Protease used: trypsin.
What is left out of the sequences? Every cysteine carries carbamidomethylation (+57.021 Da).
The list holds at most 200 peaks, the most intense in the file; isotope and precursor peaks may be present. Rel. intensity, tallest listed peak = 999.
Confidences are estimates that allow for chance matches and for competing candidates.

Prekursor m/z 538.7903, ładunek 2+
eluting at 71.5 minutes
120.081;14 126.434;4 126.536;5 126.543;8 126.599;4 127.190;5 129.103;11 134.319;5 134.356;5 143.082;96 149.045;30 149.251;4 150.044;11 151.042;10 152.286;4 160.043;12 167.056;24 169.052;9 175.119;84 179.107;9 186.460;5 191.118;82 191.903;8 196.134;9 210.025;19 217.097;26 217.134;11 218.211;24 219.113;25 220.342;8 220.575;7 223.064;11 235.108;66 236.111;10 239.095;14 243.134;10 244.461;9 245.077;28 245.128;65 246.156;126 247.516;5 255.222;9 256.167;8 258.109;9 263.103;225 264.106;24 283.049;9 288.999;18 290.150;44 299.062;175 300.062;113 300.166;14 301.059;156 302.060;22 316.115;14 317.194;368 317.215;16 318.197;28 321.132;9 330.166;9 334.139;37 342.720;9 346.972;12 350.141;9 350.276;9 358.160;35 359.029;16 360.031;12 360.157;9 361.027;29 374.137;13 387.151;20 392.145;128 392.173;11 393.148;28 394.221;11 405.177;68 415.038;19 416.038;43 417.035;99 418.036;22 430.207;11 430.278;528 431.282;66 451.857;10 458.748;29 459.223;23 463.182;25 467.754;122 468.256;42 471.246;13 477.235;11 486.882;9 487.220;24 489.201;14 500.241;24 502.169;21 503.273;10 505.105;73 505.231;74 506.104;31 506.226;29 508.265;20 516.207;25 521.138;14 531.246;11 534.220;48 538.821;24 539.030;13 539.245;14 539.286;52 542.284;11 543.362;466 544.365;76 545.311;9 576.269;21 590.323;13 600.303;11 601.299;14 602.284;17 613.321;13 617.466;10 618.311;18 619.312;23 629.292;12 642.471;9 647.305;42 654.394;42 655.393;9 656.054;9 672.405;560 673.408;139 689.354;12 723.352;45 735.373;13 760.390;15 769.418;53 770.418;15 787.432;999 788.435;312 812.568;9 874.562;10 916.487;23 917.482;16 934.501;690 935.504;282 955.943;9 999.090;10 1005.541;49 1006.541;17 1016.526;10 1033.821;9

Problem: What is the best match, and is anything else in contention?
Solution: AAFDELLAAR
Confidence in the match: 99%

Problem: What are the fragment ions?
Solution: 120.081 = immonium F, 143.082 = b2, 175.119 = y1, 191.118 = internal AF-CO, 219.113 = internal AF, 235.108 = internal FD-CO, 236.111 = internal FD-CO M+1, 243.134 = internal EL, 245.077 = internal DE, 246.156 = y2, 256.167 = internal LAA, 263.103 = internal FD, 264.106 = internal FD M+1, 290.150 = b3, 300.166 = y3-NH3, 317.194 = y3, 318.197 = y3 M+1, 334.139 = internal AFD, 358.160 = internal DEL, 374.137 = internal FDE-H2O, 392.145 = internal FDE, 393.148 = internal FDE M+1, 394.221 = y7(2+), 405.177 = b4, 430.278 = y4, 431.282 = y4 M+1, 458.748 = y8-H2O(2+), 463.182 = internal AFDE, 467.754 = y8(2+), 468.256 = y8(2+) M+1, 471.246 = internal DELL, 503.273 = y9(2+), 505.231 = internal FDEL, 506.226 = a5, 516.207 = b5-H2O, 534.220 = b5, 543.362 = y5, 544.365 = y5 M+1, 619.312 = a6, 629.292 = b6-H2O, 647.305 = b6, 654.394 = y6-H2O, 655.393 = y6-H2O M+1, 672.405 = y6, 673.408 = y6 M+1, 760.390 = b7, 769.418 = y7-H2O, 770.418 = y7-H2O M+1, 787.432 = y7, 788.435 = y7 M+1, 916.487 = y8-H2O, 917.482 = y8-H2O M+1, 934.501 = y8, 935.504 = y8 M+1, 1005.541 = y9, 1006.541 = y9 M+1